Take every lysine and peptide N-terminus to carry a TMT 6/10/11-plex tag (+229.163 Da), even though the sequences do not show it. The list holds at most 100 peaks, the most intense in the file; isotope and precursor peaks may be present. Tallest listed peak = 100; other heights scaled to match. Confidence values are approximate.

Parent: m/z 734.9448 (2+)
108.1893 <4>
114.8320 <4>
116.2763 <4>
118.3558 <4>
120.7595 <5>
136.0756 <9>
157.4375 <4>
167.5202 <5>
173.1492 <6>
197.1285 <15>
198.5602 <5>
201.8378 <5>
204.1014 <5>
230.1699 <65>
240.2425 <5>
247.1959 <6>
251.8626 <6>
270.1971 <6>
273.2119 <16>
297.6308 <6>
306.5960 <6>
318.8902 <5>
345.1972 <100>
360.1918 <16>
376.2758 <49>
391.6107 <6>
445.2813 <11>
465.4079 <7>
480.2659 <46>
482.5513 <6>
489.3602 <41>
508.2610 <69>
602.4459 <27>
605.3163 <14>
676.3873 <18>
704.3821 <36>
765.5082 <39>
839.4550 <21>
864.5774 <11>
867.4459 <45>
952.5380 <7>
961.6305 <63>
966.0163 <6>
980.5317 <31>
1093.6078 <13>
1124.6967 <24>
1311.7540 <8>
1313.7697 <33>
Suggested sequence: DYPVYLLK
Confidence in the match: confident, 99%
Theoretical neutral mass: 1467.8743 Da | Error: +0.5 ppm | Matched intensity: 80% | Bonds covered: 7 of 7 | Organism: Canis lupus | Neutral mass: 1467.875 Da | Residues the ladder does not order: none
Fragment annotation:
| m/z | ion |
|---|---|
| 345.1972 | b1 |
| 508.2610 | b2 |
| 230.1699 | intact tag |
| 961.6305 | y6 |
| 376.2758 | y1 |
| 480.2659 | a2 |
| 867.4459 | b5 |
| 489.3602 | y2 |
| 765.5082 | y4 |
| 704.3821 | b4 |
| 980.5317 | b6 |
| 602.4459 | y3 |
| 1124.6967 | y7 |
| 839.4550 | a5 |
| 676.3873 | a4 |
| 360.1918 | int YPV |
| 197.1285 | int PV |
| 605.3163 | b3 |
| 1093.6078 | b7 |
| 864.5774 | y5 |
| 136.0756 | immonium Y |
| 952.5380 | a6 |

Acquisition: In terms of species, the sample is from Canis lupus familiaris. Sample details: strain: MDCK-II. Peptides were generated by digestion with trypsin. MS/MS acquired on Orbitrap Fusion Lumos.